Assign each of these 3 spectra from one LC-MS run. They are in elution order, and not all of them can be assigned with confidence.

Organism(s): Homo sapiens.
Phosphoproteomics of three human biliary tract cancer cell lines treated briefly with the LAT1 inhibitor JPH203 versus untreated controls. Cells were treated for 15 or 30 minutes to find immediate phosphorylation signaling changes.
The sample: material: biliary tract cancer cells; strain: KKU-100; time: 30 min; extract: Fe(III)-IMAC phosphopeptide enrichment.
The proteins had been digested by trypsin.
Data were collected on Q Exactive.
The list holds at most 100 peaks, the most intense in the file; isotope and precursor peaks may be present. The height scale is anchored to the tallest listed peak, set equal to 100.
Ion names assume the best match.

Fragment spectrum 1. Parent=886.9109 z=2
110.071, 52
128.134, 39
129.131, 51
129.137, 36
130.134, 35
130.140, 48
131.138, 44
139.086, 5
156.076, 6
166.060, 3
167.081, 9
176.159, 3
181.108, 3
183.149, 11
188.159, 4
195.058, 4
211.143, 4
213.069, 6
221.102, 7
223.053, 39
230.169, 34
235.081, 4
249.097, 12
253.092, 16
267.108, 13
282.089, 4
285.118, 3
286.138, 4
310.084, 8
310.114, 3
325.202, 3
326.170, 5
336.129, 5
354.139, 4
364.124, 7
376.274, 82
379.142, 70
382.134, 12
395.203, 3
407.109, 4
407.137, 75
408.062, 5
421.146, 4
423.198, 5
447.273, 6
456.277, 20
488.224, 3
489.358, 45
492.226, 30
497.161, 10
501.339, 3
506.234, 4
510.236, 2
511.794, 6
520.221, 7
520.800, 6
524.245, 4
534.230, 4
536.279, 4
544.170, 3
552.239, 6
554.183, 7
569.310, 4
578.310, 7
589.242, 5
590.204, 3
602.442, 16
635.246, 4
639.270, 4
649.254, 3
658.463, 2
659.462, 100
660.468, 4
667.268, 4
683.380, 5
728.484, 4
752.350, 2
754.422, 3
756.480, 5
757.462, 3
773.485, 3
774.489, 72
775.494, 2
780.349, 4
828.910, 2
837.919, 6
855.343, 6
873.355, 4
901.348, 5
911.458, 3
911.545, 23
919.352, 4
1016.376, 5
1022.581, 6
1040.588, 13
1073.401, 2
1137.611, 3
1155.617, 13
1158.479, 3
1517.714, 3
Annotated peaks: no ion series assigned
Possible peptides: unknown
Precursor neutral mass: 1771.807 Da

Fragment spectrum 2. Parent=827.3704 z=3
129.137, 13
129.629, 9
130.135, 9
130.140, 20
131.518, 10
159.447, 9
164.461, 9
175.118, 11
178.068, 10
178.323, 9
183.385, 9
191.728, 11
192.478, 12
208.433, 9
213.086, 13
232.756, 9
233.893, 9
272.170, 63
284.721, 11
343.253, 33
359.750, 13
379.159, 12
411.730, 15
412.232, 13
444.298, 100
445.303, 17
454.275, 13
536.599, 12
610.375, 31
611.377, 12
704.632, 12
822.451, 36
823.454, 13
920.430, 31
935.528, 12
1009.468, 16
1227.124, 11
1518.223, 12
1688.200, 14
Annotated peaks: no ion series assigned
Possible peptides: unassigned
Precursor neutral mass: 2479.089 Da

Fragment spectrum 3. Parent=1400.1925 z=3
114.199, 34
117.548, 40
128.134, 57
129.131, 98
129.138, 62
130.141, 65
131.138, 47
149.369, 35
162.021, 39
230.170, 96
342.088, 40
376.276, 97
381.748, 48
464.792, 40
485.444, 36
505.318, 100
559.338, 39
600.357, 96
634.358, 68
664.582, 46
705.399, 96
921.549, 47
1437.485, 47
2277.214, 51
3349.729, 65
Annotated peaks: no ion series assigned
Possible peptides: no confident match
Precursor neutral mass: 4197.556 Da